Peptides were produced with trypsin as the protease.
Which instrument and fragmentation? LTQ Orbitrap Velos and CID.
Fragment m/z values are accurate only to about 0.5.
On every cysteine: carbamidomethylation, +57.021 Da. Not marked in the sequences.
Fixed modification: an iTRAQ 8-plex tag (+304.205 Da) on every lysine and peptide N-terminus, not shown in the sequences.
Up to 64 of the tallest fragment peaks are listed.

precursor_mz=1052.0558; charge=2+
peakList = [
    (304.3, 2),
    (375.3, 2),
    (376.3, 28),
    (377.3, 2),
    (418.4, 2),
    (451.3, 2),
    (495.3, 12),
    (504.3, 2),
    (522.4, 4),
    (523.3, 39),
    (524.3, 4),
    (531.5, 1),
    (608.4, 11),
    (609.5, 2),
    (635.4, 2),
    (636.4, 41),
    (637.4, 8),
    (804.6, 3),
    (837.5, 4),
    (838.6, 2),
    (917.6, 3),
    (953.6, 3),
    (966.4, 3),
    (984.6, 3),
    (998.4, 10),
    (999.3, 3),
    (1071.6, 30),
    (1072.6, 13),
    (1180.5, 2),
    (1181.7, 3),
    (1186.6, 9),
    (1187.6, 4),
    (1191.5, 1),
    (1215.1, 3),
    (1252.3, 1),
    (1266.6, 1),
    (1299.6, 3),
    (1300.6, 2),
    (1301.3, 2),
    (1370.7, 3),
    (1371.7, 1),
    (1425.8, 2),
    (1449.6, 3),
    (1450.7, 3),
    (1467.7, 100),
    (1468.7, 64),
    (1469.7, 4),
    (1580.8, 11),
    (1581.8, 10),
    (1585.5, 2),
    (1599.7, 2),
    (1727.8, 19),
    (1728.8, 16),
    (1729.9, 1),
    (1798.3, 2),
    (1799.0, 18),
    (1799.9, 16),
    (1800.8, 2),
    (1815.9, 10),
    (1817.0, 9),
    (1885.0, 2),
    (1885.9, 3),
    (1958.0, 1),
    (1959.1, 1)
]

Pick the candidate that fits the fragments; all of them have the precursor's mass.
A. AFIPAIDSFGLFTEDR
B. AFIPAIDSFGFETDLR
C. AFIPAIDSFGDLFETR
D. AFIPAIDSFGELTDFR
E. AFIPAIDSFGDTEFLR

Option B. Matches among the b and y ions: 15 for A, 18 for B, 15 for C, 15 for D and 16 for E.

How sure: very strong
Assignments: 504.3 y4, 837.5 y7, 984.6 y8, 1071.6 y9, 1186.6 y10, 1299.6 y11, 1370.7 y12, 1467.7 y13, 1580.8 y14, 1727.8 y15, 376.3 b1, 523.3 b2, 636.4 b3, 804.6 b5, 917.6 b6, 1815.9 b14, 966.4 y8-H2O, 1449.6 y13-H2O, 495.3 a2, 608.4 a3, 377.3 b1 isotope, 524.3 b2 isotope, 637.4 b3 isotope, 838.6 y7 isotope, 1072.6 y9 isotope, 1187.6 y10 isotope, 1300.6 y11 isotope, 1371.7 y12 isotope, 1468.7 y13 isotope, 1728.8 y15 isotope, 1817.0 b14 isotope